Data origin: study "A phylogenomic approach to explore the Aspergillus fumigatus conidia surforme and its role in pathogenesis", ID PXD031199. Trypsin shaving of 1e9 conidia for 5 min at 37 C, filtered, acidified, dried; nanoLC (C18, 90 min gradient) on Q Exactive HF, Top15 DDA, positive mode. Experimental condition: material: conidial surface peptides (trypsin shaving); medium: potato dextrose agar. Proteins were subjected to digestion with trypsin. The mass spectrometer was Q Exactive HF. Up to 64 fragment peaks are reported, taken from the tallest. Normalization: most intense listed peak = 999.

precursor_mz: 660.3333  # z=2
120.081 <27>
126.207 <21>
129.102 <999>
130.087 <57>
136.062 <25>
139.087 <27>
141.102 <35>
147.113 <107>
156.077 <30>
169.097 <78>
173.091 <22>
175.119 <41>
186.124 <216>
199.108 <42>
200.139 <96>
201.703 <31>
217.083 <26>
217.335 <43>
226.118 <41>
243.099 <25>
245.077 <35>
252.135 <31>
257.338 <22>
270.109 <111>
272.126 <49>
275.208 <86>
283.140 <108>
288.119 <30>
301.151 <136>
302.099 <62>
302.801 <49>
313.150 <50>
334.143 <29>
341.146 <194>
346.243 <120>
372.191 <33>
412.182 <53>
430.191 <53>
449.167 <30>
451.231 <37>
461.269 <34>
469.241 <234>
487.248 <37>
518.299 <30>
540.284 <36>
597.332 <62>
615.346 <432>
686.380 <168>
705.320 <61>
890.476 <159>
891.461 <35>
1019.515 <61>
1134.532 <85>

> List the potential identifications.
GKDEGFAPGDAKK
ID confidence: 99%

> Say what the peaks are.
120.081 → imm F
129.102 → y1-H2O
130.087 → y1-NH3
147.113 → y1
169.097 → b2-NH3
186.124 → b2
200.139 → AK internal
217.083 → DE-CO internal
226.118 → APG internal
245.077 → DE internal
270.109 → PGD internal
275.208 → y2
283.140 → b3-H2O
301.151 → b3
302.099 → DEG internal
341.146 → APGD internal
346.243 → y3
412.182 → b4-H2O
430.191 → b4
449.167 → DEGF internal
461.269 → y4
469.241 → PGDAK internal
518.299 → y5
597.332 → y6-H2O
615.346 → y6
686.380 → y7
705.320 → b7
890.476 → y9
1019.515 → y10
1134.532 → y11

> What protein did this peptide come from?
Cytochrome c (IFM53868_03343, A0ABQ1AHM3, Aspergillus udagawae), residues 2 to 14 (other genes whose proteins hold it: 1).

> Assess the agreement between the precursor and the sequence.
By calculation the m/z is 660.3331, which means an error of +0.2 ppm.